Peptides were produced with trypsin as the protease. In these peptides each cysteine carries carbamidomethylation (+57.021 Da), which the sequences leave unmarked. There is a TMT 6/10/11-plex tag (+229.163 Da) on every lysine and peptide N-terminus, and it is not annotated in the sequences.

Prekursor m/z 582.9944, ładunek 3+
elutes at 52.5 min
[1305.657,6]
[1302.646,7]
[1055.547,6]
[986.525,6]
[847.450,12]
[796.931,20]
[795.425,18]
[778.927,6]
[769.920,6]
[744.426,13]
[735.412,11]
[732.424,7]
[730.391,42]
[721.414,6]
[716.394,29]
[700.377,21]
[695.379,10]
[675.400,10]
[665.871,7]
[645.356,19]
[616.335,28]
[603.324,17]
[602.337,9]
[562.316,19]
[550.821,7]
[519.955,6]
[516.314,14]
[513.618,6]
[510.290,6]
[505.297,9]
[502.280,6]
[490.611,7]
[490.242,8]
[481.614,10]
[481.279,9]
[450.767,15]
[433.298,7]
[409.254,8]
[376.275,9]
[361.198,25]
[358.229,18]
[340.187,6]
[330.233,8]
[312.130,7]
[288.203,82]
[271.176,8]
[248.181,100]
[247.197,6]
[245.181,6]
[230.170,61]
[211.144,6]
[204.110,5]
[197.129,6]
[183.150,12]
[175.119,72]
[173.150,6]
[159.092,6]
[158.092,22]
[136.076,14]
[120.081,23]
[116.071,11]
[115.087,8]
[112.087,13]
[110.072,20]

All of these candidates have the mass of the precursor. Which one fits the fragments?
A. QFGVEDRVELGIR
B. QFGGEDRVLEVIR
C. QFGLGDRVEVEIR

Candidate C, QFGLGDRVEVEIR. The b and y ion matches total 7 for A, 9 for B and 17 for C.

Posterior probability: 0.99
Identified fragments:
mz,ion
112.087,immonium R-NH3
120.081,immonium F
158.092,y(1)-NH3+
175.119,y(1)+
230.170,intact tag
271.176,y(2)-NH3+
288.203,y(2)+
330.233,a(1)+
358.229,b(1)+
450.767,y(7)++
502.280,b(7)++
505.297,b(2)+
516.314,y(4)+
562.316,b(3)+
616.335,b(9)++
645.356,y(5)+
665.871,b(10)++
675.400,b(4)+
695.379,y(12)++
730.391,b(11)++
732.424,b(5)+
744.426,y(6)+
847.450,b(6)+
986.525,b(7)-NH3+
1055.547,y(9)-NH3+